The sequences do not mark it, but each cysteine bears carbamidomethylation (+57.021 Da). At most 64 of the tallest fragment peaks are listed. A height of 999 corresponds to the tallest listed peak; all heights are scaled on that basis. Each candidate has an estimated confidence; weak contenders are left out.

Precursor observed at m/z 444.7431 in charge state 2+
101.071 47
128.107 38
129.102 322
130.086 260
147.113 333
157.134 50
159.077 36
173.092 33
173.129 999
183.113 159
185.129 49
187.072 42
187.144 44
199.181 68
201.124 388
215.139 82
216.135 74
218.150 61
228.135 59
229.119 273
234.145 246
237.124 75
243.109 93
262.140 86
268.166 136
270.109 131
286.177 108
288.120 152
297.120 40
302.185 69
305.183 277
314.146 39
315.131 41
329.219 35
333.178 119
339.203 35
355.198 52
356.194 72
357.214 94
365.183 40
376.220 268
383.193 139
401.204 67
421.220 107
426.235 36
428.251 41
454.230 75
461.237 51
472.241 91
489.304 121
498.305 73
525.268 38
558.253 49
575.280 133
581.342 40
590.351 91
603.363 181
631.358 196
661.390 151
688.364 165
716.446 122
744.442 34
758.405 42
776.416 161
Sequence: SLLNQADK
Assignment confidence: 99%
Chemical formula: C37H65N11O14 | Calculated mass: 887.4712 Da | Error: +0.5 ppm | Bonds covered: 6 of 7 | Species: Fusobacterium nucleatum | Observed mass: 887.472 Da | Order not fixed by the main ion series: S1-L2
Assignments:
101.071 47 imm Q
128.107 38 unknown
129.102 322 y1-H2O
130.086 260 y1-NH3
147.113 333 y1
157.134 50 unknown
159.077 36 unknown
173.092 33 unknown
173.129 999 a2
183.113 159 b2-H2O
185.129 49 unknown
187.072 42 unknown
187.144 44 unknown
199.181 68 unknown
201.124 388 b2
215.139 82 unknown
216.135 74 unknown
218.150 61 unknown
228.135 59 unknown
229.119 273 unknown
234.145 246 unknown
237.124 75 unknown
243.109 93 unknown
262.140 86 y2
268.166 136 unknown
270.109 131 unknown
286.177 108 unknown
288.120 152 unknown
297.120 40 unknown
302.185 69 unknown
305.183 277 unknown
314.146 39 int(NQA)
315.131 41 int(QAD)
329.219 35 unknown
333.178 119 y3
339.203 35 unknown
355.198 52 unknown
356.194 72 int(LNQ)
357.214 94 unknown
365.183 40 unknown
376.220 268 unknown
383.193 139 unknown
401.204 67 unknown
421.220 107 unknown
426.235 36 unknown
428.251 41 b4
454.230 75 unknown
461.237 51 y4
472.241 91 unknown
489.304 121 unknown
498.305 73 unknown
525.268 38 unknown
558.253 49 y5-NH3
575.280 133 y5
581.342 40 unknown
590.351 91 unknown
603.363 181 unknown
631.358 196 unknown
661.390 151 unknown
688.364 165 y6
716.446 122 unknown
744.442 34 unknown
758.405 42 unknown
776.416 161 unknown

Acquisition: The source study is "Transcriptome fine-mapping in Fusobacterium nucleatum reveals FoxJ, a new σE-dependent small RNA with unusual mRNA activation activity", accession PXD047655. Taxonomy: Fusobacterium nucleatum subsp. nucleatum ATCC 23726. Recorded for this sample: strain: ATCC 23726; material: cells; genome: NZ_CP028109.1. The peptides come from proteins digested with trypsin. MS/MS on Orbitrap Fusion, fragmentation by HCD.